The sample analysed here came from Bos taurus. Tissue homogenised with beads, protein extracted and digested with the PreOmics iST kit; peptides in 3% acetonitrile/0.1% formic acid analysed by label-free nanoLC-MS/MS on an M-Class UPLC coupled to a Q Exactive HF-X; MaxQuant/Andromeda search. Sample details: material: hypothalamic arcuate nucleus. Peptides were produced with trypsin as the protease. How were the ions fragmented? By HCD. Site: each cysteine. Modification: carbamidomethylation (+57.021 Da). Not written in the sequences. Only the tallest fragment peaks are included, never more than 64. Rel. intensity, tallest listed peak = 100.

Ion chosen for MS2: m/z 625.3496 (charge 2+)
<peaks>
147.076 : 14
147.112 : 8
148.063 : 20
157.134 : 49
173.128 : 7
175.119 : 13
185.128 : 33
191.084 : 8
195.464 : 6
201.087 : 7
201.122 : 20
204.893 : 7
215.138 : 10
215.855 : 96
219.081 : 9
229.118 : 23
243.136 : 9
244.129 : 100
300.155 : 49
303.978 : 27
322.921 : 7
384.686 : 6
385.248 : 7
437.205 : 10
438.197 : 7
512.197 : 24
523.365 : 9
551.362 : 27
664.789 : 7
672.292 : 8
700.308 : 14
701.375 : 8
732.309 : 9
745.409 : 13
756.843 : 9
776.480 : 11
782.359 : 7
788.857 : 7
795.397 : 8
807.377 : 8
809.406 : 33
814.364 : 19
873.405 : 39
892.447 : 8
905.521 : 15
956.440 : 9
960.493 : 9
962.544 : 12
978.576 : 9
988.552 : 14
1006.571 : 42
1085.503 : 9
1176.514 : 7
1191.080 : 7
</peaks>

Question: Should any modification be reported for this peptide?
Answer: Modifications to report: none.

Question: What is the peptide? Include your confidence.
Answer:
* LRAPLPQETPQ [almost certain]

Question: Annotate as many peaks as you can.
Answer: y1 147.076 | y2 244.129 | b5 551.362 | b7 776.480 | y7-NH3 795.397 | y8-NH3 892.447 | b8 905.521 | a9 978.576 | b9-H2O 988.552 | b9 1006.571